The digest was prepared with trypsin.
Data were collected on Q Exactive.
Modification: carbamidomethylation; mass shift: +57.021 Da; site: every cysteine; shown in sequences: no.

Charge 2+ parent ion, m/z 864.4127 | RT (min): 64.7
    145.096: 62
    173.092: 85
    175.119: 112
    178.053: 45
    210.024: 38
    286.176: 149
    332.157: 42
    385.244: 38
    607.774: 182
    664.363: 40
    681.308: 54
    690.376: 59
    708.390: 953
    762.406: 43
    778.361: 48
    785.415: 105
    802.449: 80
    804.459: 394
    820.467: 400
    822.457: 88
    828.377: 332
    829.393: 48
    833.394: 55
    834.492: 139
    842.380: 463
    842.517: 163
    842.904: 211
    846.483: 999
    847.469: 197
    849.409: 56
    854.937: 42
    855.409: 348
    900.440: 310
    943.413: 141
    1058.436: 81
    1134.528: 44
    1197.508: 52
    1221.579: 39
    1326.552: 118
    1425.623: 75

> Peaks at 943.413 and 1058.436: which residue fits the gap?
The interval measures 115.023 and matches aspartate (D), residue mass 115.027.

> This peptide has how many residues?
16 amino acid residues.

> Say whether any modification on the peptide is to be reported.
No modification to report.

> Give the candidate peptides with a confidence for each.
TALVERDDFSSGTSSR - 99%

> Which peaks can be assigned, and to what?
a2+ 145.096, b2+ 173.092, y1+ 175.119, b3+ 286.176, y3-NH3+ 332.157, b4+ 385.244, y11++ 607.774, y7+ 681.308, y14++ 778.361, b7+ 785.415, y8+ 828.377, prec-H2O++ 855.409, b8+ 900.440, y9+ 943.413, y10+ 1058.436, b10+ 1134.528, y11-NH3+ 1197.508, b11+ 1221.579, y12-NH3+ 1326.552, y13-NH3+ 1425.623

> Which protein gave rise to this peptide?
Glycerol-3-phosphate dehydrogenase, mitochondrial (GPD2, P43304, Homo sapiens), residues 95 to 110; number of other genes with the same peptide: 1.

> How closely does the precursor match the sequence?
The expected m/z is 864.4134, making the error -0.8 ppm.

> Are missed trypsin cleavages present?
The number of missed sites is 1: after R6.

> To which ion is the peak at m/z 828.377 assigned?
m/z 828.377 is due to y8+, that is, the last 8 residues (FSSGTSSR), charge 1+.